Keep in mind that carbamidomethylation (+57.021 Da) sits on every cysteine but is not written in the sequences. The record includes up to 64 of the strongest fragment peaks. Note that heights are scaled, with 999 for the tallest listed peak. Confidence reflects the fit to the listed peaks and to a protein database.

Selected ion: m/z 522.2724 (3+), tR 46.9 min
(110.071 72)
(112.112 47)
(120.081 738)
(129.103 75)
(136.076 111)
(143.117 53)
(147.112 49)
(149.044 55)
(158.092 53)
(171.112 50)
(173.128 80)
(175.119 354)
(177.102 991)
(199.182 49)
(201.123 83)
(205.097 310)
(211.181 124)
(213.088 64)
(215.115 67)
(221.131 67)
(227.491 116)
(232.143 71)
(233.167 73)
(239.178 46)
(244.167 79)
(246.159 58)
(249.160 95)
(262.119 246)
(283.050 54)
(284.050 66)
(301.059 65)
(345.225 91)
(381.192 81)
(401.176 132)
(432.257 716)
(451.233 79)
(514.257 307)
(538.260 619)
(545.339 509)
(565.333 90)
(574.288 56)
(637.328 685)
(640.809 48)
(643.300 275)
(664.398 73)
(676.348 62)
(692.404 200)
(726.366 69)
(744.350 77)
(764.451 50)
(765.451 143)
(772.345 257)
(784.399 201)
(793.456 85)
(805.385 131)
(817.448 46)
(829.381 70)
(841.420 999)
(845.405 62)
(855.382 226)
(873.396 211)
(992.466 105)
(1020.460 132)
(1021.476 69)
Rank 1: REDLEETFISLGR
Est. probability: 99%
PTMs: none
Theoretical neutral mass: 1563.7893 Da
Precursor error: +3.9 ppm
Bond coverage: 10 of 12
Species: Bos taurus
Identified fragments:
120.081: Imm-F
158.092: y1-NH3
175.119: y1
215.115: y2-NH3
232.143: y2
345.225: y3
401.176: b3
432.257: y4
514.257: b4
545.339: y5
643.300: b5
692.404: y6
744.350: a6
772.345: b6
793.456: y7
855.382: b7-H2O
873.396: b7
992.466: a8
1020.460: b8
Probable second peptide in the scan: GFGFVSFER (2+), giving b2 205.097, b3 262.119, y4 538.260, y5 637.328, y6 784.399, y7 841.420

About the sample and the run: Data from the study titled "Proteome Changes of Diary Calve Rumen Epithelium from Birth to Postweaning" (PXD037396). The sample was taken from Bos taurus. The sample: strain: Holstein; material: rumen epithelium. The sample was digested using trypsin. Instrument and fragmentation method: Q Exactive HF, HCD.